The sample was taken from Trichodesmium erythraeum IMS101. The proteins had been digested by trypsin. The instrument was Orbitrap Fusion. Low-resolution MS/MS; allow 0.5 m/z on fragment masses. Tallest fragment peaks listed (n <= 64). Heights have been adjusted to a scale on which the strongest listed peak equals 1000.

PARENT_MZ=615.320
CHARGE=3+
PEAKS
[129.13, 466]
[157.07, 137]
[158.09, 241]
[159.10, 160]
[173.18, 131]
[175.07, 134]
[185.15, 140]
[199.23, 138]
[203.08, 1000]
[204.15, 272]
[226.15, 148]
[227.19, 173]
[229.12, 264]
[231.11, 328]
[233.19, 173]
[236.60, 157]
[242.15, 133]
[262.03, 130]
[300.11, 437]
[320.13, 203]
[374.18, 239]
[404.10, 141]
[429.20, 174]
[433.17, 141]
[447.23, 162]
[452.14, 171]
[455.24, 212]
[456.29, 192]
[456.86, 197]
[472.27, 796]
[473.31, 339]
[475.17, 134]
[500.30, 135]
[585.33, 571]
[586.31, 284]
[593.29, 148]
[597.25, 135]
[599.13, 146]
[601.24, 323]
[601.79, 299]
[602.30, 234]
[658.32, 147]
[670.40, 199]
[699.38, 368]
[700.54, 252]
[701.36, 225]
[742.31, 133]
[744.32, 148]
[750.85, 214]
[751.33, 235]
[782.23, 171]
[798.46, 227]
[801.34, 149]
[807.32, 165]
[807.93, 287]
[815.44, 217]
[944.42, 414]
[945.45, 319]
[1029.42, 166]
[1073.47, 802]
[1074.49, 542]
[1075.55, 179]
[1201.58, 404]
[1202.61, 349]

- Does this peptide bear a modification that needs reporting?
  None to report.

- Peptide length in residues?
  16 residues.

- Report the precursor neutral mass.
  That works out to 1842.938 Da: (m/z − 1.00728) × 3.

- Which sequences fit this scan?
  MVLDALKEEDDLPISR [0.99]

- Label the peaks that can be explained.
  157.07 (y1-H2O), 158.09 (y1-NH3), 175.07 (y1), 203.08 (a2), 231.11 (b2), 236.60 (y4²⁺), 262.03 (y2), 455.24 (y4-NH3), 472.27 (y4), 473.31 (y4 13C), 585.33 (y5), 586.31 (y5 13C), 601.24 (y10²⁺), 658.32 (y11²⁺), 751.33 (y13²⁺), 798.46 (y14-H2O²⁺ or y7-NH3), 807.32 (y14²⁺), 815.44 (y7), 944.42 (y8), 945.45 (y8 13C), 1029.42 (b9), 1073.47 (y9), 1074.49 (y9 13C), 1201.58 (y10), 1202.61 (y10 13C)

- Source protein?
  Uncharacterized protein (Tery_3933, Q10XR0), residues 388 to 403.

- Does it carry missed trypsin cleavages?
  The missed-cleavage count is 1, with no cut after K7.

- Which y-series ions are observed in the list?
  y1, y2, y4, y5, y7, y8, y9, y10, y11, y13 and y14.